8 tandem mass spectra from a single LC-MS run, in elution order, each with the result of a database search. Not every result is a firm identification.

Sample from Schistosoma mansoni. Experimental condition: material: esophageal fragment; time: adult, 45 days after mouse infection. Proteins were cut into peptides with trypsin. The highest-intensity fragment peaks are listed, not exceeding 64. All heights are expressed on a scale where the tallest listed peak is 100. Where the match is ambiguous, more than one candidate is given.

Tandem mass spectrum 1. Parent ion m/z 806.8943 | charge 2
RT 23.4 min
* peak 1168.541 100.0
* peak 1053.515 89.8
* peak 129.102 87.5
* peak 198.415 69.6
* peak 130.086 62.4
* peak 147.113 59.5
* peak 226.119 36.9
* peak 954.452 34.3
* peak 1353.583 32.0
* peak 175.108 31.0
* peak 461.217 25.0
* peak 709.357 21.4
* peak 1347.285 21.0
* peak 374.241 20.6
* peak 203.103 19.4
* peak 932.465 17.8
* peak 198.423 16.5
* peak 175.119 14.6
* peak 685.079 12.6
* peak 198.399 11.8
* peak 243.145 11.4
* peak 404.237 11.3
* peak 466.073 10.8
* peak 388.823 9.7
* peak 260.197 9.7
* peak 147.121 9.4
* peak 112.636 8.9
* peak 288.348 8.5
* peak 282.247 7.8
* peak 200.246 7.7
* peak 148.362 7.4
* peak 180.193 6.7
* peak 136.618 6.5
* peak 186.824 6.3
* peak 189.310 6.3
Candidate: TTNKDVSVENENLK with a sodium ion in place of a proton (+21.982 Da) (unlocalised)
Confidence: 0.90
Measured neutral mass: 1611.774 Da
Assigned peaks:
* 129.102 = y1-H2O
* 130.086 = y1-NH3
* 147.113 = y1
* 175.108 = a2
* 203.103 = b2
* 243.145 = int(NK)
* 260.197 = y2
* 374.241 = y3
* 954.452 = y8
* 1053.515 = y9
* 1168.541 = y10
* 1353.583 = b12

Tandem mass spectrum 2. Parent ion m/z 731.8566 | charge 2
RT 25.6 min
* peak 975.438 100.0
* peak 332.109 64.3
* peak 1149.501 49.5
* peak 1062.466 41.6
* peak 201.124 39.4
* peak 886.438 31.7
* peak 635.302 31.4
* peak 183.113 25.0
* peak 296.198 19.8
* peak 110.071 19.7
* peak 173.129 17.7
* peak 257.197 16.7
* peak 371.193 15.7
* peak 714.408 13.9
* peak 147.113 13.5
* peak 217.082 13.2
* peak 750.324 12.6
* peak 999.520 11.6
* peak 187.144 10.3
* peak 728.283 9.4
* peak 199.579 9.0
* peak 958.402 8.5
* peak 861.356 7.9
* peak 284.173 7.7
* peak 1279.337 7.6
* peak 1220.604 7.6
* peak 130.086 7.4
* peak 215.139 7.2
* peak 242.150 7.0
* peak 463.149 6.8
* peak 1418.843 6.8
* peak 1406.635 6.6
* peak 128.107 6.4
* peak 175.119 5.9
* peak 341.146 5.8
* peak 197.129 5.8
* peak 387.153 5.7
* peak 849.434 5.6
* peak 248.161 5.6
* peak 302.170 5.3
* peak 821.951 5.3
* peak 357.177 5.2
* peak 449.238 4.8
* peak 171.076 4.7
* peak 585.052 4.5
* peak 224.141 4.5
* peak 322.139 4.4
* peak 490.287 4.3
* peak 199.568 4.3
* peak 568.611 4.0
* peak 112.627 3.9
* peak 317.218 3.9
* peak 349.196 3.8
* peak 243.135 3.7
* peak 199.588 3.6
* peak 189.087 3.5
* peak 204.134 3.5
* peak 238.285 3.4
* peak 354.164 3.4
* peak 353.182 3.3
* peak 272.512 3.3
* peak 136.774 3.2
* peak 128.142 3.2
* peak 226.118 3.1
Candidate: VTISSPQN(deam)GSNETK
Confidence: 0.99
Molecular formula: C59H99N17O26
Measured neutral mass: 1461.699 Da
Assigned peaks:
* 130.086 = y1-NH3
* 147.113 = y1
* 173.129 = a2
* 183.113 = b2-H2O
* 187.144 = int(TI-CO)
* 197.129 = int(TI-H2O)
* 201.124 = b2
* 215.139 = int(TI)
* 226.118 = int(PQ)
* 248.161 = y2
* 296.198 = b3-H2O
* 302.170 = int(TIS)
* 341.146 = int(PQN(deam))
* 635.302 = y6
* 750.324 = y7
* 861.356 = y8-NH3
* 958.402 = y9-NH3
* 975.438 = y9
* 1062.466 = y10
* 1149.501 = y11

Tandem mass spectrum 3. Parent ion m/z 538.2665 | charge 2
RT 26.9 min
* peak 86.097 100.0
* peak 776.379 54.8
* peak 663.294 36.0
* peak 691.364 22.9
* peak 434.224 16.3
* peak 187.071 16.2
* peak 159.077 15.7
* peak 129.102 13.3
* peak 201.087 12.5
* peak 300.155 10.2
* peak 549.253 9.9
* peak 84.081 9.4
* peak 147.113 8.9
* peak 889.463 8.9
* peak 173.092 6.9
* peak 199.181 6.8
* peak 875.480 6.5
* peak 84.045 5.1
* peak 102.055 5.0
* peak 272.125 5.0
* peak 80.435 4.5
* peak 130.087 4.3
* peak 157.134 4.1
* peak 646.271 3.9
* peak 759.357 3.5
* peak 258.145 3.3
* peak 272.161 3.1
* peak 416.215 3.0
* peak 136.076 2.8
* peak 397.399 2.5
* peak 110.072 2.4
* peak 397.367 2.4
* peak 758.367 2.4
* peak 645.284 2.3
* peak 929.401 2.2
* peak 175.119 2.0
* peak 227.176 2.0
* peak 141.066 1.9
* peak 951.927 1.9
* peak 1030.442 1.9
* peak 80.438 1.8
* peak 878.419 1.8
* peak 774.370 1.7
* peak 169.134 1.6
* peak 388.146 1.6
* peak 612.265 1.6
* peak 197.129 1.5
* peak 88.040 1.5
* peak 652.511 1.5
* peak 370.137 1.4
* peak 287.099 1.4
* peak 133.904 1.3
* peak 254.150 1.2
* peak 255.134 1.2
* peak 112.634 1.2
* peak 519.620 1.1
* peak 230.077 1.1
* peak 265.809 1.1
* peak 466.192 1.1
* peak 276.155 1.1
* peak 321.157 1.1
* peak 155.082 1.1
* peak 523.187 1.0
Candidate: DAIINN(deam)GTEK
Confidence: 0.99
Molecular formula: C44H74N12O19
Measured neutral mass: 1074.518 Da
Assigned peaks:
* 84.045 = Imm-E-H2O
* 84.081 = Imm-K-NH3
* 86.097 = Imm-L/I
* 88.040 = a1
* 102.055 = Imm-E
* 129.102 = y1-H2O
* 130.087 = y1-NH3
* 147.113 = y1
* 159.077 = a2
* 187.071 = b2
* 199.181 = int(II-CO)
* 227.176 = int(II)
* 230.077 = int(NN(deam))
* 258.145 = y2-H2O
* 272.161 = a3
* 276.155 = y2
* 287.099 = int(NN(deam)G)
* 300.155 = b3
* 388.146 = int(NN(deam)GT)
* 416.215 = y4-H2O
* 434.224 = y4
* 549.253 = y5
* 645.284 = y6-H2O
* 646.271 = y6-NH3
* 663.294 = y6
* 758.367 = y7-H2O
* 759.357 = y7-NH3
* 776.379 = y7
* 889.463 = y8

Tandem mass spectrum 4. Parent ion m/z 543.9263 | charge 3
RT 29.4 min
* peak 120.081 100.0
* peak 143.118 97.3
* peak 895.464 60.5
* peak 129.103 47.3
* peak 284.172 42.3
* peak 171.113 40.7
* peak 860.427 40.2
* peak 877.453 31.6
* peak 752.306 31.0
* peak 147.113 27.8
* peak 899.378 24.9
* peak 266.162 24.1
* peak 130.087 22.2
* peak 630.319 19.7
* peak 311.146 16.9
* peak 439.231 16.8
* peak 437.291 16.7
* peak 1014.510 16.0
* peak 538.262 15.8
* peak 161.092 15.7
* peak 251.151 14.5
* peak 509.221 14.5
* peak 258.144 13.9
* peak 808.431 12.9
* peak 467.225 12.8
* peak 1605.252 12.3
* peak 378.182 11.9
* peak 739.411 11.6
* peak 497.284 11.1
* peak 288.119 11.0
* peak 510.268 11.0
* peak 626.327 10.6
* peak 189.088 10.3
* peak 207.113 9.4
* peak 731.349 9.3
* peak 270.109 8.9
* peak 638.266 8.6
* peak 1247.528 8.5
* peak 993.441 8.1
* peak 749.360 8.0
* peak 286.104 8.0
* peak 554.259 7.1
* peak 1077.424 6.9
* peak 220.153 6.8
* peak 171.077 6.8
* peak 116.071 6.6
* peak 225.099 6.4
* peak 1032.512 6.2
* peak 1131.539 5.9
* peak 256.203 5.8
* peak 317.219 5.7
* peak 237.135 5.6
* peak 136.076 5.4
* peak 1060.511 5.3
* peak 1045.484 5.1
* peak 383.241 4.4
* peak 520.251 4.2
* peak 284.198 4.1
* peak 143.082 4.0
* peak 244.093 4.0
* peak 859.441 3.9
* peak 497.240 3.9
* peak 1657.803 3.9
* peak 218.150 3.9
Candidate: VATDLHSS(ph)LENVHK
Confidence: 0.95
Molecular formula: C66H109N20O26P
Measured neutral mass: 1628.757 Da
Assigned peaks:
* 129.103 = y1-H2O
* 130.087 = y1-NH3
* 143.118 = a2
* 147.113 = y1
* 171.113 = b2
* 266.162 = y2-H2O
* 270.109 = int(ATD-H2O)
* 284.172 = y2
* 288.119 = int(ATD)
* 383.241 = y3
* 467.225 = int(TDLH)
* 497.284 = y4
* 626.327 = y5
* 739.411 = y6
* 808.431 = y7-H3PO4
* 895.464 = y8-H3PO4
* 993.441 = y8
* 1247.528 = b11

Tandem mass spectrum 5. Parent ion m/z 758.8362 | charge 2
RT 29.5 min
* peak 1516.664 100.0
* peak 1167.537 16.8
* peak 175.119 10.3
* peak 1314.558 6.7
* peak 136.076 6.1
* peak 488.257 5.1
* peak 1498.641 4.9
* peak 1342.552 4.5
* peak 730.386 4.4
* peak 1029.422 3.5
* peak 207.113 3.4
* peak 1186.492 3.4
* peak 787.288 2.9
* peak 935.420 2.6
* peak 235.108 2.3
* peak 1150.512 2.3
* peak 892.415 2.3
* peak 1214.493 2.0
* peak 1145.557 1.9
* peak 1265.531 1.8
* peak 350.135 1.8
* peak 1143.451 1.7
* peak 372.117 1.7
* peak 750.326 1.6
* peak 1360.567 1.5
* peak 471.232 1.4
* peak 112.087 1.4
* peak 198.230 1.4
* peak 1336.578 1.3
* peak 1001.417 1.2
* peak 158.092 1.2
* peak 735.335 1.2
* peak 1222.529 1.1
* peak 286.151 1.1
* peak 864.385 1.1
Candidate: YADSQAELENAQR + a sodium ion in place of a proton (+21.982 Da) (site open)
Confidence: 0.90
Measured neutral mass: 1515.658 Da
Assigned peaks:
* 112.087 = Imm-R-NH3
* 136.076 = Imm-Y
* 158.092 = y1-NH3
* 175.119 = y1
* 207.113 = a2
* 235.108 = b2
* 286.151 = y2-NH3
* 372.117 = b3
* 471.232 = y4-NH3
* 488.257 = y4
* 730.386 = y6
* 750.326 = precursor-NH3²⁺
* 787.288 = b7
* 1001.417 = a9
* 1029.422 = b9
* 1143.451 = b10
* 1145.557 = y10
* 1186.492 = a11
* 1214.493 = b11
* 1265.531 = y11-NH3
* 1314.558 = a12
* 1336.578 = y12-NH3
* 1342.552 = b12
* 1516.664 = precursor

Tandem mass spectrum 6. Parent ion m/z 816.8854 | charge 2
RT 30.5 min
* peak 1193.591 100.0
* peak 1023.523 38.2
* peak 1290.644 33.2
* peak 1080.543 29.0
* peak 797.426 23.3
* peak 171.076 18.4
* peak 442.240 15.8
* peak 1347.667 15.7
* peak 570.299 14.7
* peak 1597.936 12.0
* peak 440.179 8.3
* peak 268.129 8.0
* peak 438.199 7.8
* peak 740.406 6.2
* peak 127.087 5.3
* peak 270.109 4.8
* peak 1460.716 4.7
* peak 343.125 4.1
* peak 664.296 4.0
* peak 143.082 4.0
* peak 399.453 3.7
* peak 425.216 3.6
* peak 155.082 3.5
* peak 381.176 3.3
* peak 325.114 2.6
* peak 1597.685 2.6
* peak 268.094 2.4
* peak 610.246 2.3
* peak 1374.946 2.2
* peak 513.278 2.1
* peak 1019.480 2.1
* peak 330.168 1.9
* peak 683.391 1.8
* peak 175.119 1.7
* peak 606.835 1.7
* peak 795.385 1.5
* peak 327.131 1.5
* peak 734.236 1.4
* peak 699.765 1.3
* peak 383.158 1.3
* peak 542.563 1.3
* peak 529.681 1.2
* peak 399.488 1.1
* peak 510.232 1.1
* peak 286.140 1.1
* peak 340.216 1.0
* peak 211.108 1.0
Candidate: GDP(ox)GPP(ox)GPEGGIGAP(ox)GPR
Confidence: 0.70
Measured neutral mass: 1631.756 Da
Assigned peaks:
* 127.087 = int(GP-CO)
* 143.082 = int(P(ox)G-CO)
* 155.082 = int(GP)
* 171.076 = int(P(ox)G)
* 175.119 = y1
* 211.108 = int(PP(ox))
* 268.094 = b3-H2O
* 268.129 = int(P(ox)GP)
* 325.114 = b4-H2O
* 343.125 = b4
* 381.176 = int(P(ox)GPP(ox))
* 383.158 = int(DP(ox)GP)
* 425.216 = y4-NH3
* 438.199 = int(P(ox)GPP(ox)G)
* 440.179 = b5
* 442.240 = y4
* 513.278 = y5
* 570.299 = y6
* 610.246 = b7
* 740.406 = y8
* 797.426 = y9
* 1023.523 = y11
* 1080.543 = y12
* 1193.591 = y13
* 1290.644 = y14
* 1347.667 = y15
* 1460.716 = y16

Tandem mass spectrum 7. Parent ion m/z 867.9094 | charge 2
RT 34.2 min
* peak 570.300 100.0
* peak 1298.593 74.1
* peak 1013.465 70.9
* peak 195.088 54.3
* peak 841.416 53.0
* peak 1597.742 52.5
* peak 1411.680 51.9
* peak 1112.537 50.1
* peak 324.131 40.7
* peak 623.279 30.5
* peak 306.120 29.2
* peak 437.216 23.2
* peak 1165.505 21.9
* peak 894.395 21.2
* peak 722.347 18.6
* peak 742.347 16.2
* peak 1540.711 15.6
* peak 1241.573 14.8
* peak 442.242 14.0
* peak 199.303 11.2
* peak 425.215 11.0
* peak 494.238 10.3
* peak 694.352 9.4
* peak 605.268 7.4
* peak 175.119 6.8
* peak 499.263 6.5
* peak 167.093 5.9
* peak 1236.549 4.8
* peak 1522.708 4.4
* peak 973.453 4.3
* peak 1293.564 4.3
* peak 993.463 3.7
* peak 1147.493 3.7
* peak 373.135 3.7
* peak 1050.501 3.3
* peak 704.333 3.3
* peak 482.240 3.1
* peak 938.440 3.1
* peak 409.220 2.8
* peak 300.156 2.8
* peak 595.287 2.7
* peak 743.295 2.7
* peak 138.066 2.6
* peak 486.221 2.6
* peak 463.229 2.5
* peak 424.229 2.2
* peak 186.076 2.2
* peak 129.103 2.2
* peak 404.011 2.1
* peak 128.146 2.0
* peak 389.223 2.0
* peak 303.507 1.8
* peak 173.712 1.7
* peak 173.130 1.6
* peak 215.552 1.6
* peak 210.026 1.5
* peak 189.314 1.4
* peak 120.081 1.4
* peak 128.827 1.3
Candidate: HGELGEVGDVGDAGPP(ox)GR
Confidence: 0.70
Measured neutral mass: 1733.804 Da
Assigned peaks:
* 167.093 = a2
* 175.119 = y1
* 195.088 = b2
* 300.156 = int(GEL)
* 306.120 = b3-H2O
* 324.131 = b3
* 409.220 = a4
* 424.229 = y4-H2O
* 425.215 = y4-NH3
* 437.216 = b4
* 442.242 = y4
* 482.240 = y5-NH3
* 494.238 = b5
* 499.263 = y5
* 570.300 = y6
* 595.287 = a6
* 605.268 = b6-H2O
* 623.279 = b6
* 694.352 = a7
* 704.333 = b7-H2O
* 722.347 = b7
* 742.347 = y8
* 841.416 = y9
* 894.395 = b9
* 938.440 = y10-H2O
* 993.463 = b10
* 1013.465 = y11
* 1112.537 = y12
* 1147.493 = b12-H2O
* 1165.505 = b12
* 1236.549 = b13
* 1241.573 = y13
* 1293.564 = b14
* 1298.593 = y14
* 1411.680 = y15
* 1522.708 = y16-H2O
* 1540.711 = y16
* 1597.742 = y17

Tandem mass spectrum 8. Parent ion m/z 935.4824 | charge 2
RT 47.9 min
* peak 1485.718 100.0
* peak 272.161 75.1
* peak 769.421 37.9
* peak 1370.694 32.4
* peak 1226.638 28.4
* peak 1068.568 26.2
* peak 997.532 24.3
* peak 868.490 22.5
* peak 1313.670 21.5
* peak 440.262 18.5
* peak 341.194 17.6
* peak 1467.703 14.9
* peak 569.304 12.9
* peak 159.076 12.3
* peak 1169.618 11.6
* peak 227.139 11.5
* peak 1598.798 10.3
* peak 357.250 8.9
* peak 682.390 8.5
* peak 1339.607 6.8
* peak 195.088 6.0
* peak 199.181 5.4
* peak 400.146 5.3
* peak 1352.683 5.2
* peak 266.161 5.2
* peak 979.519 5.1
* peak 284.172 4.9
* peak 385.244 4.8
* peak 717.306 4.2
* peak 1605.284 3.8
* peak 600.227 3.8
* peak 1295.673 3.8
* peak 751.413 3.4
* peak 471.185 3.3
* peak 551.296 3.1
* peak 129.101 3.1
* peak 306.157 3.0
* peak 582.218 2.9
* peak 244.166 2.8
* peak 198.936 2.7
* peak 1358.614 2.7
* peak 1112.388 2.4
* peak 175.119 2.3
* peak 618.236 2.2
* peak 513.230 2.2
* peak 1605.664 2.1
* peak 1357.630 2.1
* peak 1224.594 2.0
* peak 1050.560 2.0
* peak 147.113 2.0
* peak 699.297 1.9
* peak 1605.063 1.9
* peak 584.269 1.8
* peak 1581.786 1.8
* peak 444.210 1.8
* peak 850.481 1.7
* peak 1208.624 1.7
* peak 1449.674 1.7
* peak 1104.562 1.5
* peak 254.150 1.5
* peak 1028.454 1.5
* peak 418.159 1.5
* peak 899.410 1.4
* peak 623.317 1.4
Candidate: TGLIN(deam)GSGTAEVSLEVGHK
Confidence: 0.99
Molecular formula: C79H132N22O30
Measured neutral mass: 1868.950 Da
Assigned peaks:
* 129.101 = y1-H2O
* 147.113 = y1
* 159.076 = b2
* 195.088 = int(GH)
* 244.166 = a3
* 254.150 = b3-H2O
* 266.161 = y2-H2O
* 272.161 = b3
* 284.172 = y2
* 341.194 = y3
* 357.250 = a4
* 385.244 = b4
* 440.262 = y4
* 551.296 = y5-H2O
* 569.304 = y5
* 682.390 = y6
* 751.413 = y7-H2O
* 769.421 = y7
* 850.481 = y8-H2O
* 868.490 = y8
* 979.519 = y9-H2O
* 997.532 = y9
* 1050.560 = y10-H2O
* 1068.568 = y10
* 1169.618 = y11
* 1208.624 = y12-H2O
* 1226.638 = y12
* 1313.670 = y13
* 1352.683 = y14-H2O
* 1370.694 = y14
* 1467.703 = y15-H2O
* 1485.718 = y15
* 1581.786 = y16-NH3
* 1598.798 = y16